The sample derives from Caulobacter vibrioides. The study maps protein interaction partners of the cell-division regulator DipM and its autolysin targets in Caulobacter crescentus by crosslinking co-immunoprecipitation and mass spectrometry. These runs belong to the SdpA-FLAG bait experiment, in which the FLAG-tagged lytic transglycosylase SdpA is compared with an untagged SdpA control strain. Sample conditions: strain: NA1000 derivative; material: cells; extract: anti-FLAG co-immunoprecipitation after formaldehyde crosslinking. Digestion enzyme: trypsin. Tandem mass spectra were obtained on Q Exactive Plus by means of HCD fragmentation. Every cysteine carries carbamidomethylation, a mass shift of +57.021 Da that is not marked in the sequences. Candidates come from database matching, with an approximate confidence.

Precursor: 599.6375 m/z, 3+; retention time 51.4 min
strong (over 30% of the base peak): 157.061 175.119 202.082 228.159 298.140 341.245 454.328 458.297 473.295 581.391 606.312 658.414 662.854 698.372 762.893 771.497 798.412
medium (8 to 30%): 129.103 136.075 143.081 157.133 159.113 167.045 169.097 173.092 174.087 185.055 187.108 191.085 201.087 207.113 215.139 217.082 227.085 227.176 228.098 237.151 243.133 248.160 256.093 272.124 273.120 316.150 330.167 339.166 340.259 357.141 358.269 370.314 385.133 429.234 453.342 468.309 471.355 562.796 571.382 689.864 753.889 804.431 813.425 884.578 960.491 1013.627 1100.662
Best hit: SNAEALSFFELDAARR, probability 0.99
Error: +3.0 ppm | Bond coverage: 8 of 15 | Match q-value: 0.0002 | Taxon: Caulobacter vibrioides | Precursor neutral mass: 1795.891 Da
Peak identities: 175.119: y1 | 473.295: y4 | 237.151: y4 2+ | 562.796: y9 2+ | 606.312: y10 2+ | 662.854: y11 2+ | 698.372: y12 2+ | 762.893: y13 2+ | 798.412: y14 2+ | 202.082: b2 | 273.120: b3 | 813.425: y7-NH3 | 960.491: y8-NH3 | 689.864: y12-NH3 2+ | 753.889: y13-H2O 2+ | 185.055: b2-NH3 | 256.093: b3-NH3 | 385.133: b4-NH3 | 174.087: a2 | 272.124: internal-AEA